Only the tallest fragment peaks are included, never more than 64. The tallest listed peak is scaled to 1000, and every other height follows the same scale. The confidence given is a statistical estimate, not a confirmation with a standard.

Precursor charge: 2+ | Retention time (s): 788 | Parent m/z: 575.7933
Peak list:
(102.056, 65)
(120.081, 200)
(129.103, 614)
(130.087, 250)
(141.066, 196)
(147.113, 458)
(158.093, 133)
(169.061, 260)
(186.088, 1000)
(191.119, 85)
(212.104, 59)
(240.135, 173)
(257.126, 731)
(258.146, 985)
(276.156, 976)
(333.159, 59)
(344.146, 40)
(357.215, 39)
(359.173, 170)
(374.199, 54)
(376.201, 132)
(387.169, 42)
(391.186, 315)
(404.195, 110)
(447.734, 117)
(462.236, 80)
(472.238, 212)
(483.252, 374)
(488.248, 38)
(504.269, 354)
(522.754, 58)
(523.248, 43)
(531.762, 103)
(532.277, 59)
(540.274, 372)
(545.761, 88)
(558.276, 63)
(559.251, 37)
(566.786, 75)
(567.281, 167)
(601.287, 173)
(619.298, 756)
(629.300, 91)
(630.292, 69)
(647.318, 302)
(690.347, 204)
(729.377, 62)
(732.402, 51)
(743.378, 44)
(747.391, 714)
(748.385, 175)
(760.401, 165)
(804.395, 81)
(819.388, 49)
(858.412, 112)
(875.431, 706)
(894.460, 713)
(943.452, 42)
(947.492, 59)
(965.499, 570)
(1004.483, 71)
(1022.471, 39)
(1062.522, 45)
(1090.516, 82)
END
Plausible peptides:
1. ANAFKDIDEK	very strong, 99%
Modifications: none
Formula: C50H79N13O18
Calculated mass: 1149.5666 Da
Error: +4.7 ppm
Matched intensity: 85%
Bond coverage: 9 of 9
From protein: Iron-sulfur cluster-binding protein (DVU_3033, Q726S3)
Order taken from the database: none
Fragment annotation: imm E = 102.06, imm F = 120.08, y1-H2O = 129.10, y1-NH3 = 130.09, y1 = 147.11, a2 = 158.09, b2-NH3 = 169.06, b2 = 186.09, b3 = 257.13, y2-H2O = 258.15, y2 = 276.16, NAF internal = 333.16, DID internal = 344.15, KDI internal = 357.22, y6++ = 374.20, a4 = 376.20, b4-NH3 = 387.17, y3 = 391.19, b4 = 404.20, y7++ = 447.73, AFKD internal = 462.24, y8++ = 483.25, y4 = 504.27, y9-NH3++ = 531.76, y9++ = 540.27, prec-H2O++ = 566.79, prec-NH3++ = 567.28, y5-H2O = 601.29, y5 = 619.30, b6-NH3 = 630.29, b6 = 647.32, y6-H2O = 729.38, b7-NH3 = 743.38, y6 = 747.39, b7 = 760.40, b8 = 875.43, y7 = 894.46, y8-H2O = 947.49, y8 = 965.50, y9-NH3 = 1062.52

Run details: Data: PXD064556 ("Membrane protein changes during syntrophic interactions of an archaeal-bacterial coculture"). Species listed for the study: Nitratidesulfovibrio vulgaris str. Hildenborough and Methanococcus maripaludis S2. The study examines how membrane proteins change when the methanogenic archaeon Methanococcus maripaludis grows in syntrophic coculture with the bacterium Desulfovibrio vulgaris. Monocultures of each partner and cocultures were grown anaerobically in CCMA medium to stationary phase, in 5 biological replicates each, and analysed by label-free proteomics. The proteins were cleaved with trypsin. Peptides were fragmented with HCD and the spectra were recorded on Orbitrap Exploris 480.